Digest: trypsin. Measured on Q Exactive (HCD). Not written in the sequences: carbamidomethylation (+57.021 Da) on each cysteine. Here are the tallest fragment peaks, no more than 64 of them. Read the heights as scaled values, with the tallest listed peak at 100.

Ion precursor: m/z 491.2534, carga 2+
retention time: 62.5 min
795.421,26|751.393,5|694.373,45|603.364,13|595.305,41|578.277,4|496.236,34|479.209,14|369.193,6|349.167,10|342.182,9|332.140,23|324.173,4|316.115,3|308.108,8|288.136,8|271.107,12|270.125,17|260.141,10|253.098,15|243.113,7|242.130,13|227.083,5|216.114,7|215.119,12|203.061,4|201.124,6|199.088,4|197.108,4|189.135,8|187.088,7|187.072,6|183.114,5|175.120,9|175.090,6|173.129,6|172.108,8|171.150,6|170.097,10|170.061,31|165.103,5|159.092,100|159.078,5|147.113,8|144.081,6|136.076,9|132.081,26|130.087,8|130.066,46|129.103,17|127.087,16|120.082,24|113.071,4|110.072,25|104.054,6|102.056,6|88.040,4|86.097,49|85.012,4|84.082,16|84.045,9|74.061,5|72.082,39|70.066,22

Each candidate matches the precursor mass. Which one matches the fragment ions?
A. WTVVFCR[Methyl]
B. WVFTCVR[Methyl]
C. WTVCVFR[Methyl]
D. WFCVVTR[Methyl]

Candidate A. b and y ions that find a matching peak: 7 for A, 2 for B, 5 for C and 2 for D.

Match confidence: 90%
Peaks accounted for: {"72.082": "immonium V", "74.061": "immonium T", "120.082": "immonium F", "159.092": "immonium W", "172.108": "y1-NH3", "173.129": "int TV-CO", "183.114": "int TV-H2O", "189.135": "y1", "201.124": "int TV", "260.141": "a2", "270.125": "b2-H2O", "288.136": "b2", "308.108": "int FC", "332.140": "y2-NH3", "349.167": "y2", "369.193": "b3-H2O", "479.209": "y3-NH3", "496.236": "y3", "578.277": "y4-NH3", "595.305": "y4", "694.373": "y5", "795.421": "y6"}